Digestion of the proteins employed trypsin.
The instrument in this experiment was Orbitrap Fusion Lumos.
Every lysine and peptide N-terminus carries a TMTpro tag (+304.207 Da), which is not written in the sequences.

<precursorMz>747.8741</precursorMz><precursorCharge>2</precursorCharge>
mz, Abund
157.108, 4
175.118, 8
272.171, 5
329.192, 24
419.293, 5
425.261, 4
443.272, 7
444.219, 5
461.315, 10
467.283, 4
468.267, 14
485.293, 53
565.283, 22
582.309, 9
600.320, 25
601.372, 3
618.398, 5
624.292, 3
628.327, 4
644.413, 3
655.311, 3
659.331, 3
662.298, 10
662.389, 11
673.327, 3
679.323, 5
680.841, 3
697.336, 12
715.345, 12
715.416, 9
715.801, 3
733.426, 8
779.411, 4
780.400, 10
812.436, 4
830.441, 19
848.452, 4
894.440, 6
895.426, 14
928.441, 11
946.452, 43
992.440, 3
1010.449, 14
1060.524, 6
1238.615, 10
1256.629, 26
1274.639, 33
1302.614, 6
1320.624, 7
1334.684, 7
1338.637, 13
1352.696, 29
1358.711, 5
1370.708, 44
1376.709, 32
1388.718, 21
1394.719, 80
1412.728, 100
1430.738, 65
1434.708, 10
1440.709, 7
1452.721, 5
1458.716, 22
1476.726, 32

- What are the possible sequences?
  RGM[Oxidation]DDDRGPR, probability 99%

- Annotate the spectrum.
  - 157.108: y1-H2O
- 175.118: y1
- 272.171: y2
- 329.192: y3
- 461.315: b1
- 467.283: y4-H2O
- 468.267: y4-NH3
- 485.293: y4
- 582.309: y5-H2O
- 600.320: y5
- 601.372: b3-CH4SO
- 697.336: y6-H2O
- 715.345: y6
- 780.400: b4
- 895.426: b5
- 946.452: b6-CH4SO
- 992.440: b6-H2O
- 1010.449: b6
- 1256.629: b9-CH4SO
- 1302.614: b9-H2O
- 1320.624: b9

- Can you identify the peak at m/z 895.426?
  m/z 895.426: b5, the first 5 residues (RGMDD), charge 1+.

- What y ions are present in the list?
  y1, y2, y3, y4, y5 and y6.

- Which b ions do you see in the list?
  b1, b4, b5, b6 and b9.